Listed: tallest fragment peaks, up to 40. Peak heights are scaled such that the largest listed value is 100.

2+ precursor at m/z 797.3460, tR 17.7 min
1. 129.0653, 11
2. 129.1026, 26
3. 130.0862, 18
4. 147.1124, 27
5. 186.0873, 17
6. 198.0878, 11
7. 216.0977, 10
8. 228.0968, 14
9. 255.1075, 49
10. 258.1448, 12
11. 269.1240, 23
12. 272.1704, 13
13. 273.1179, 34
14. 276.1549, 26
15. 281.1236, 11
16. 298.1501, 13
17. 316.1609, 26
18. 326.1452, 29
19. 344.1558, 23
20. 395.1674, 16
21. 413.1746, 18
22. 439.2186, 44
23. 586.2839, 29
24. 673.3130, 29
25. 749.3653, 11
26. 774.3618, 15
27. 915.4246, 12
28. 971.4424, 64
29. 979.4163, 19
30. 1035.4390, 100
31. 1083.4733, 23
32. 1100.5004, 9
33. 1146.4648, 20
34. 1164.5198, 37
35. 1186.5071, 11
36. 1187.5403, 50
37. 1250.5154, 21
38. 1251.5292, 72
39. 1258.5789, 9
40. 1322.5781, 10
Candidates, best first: {"AGGSASQGGM[+15.9949]TSFYEK": "99%"}
PTMs: oxidation on M10; Calculated monoisotopic mass: 1592.6777 Da; Share of listed intensity explained: 65%; Bonds covered: 11 of 15; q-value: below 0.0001
Interpreted peaks:
- b2, 129.0653
- y1-H2O, 129.1026
- y1-NH3, 130.0862
- y1, 147.1124
- b3, 186.0873
- int SQ-H2O, 198.0878
- int SQ, 216.0977
- b4-H2O, 255.1075
- y2-H2O, 258.1448
- b4, 273.1179
- y2, 276.1549
- a5, 316.1609
- b5-H2O, 326.1452
- b5, 344.1558
- b6-H2O, 413.1746
- y3, 439.2186
- y4, 586.2839
- y5, 673.3130
- y6, 774.3618
- y9-CH4SO, 971.4424
- y9, 1035.4390
- y10-NH3, 1146.4648
- y11, 1250.5154

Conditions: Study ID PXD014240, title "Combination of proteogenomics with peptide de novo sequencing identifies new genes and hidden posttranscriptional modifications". Derived from Sordaria macrospora. Proteolysis was carried out with trypsin.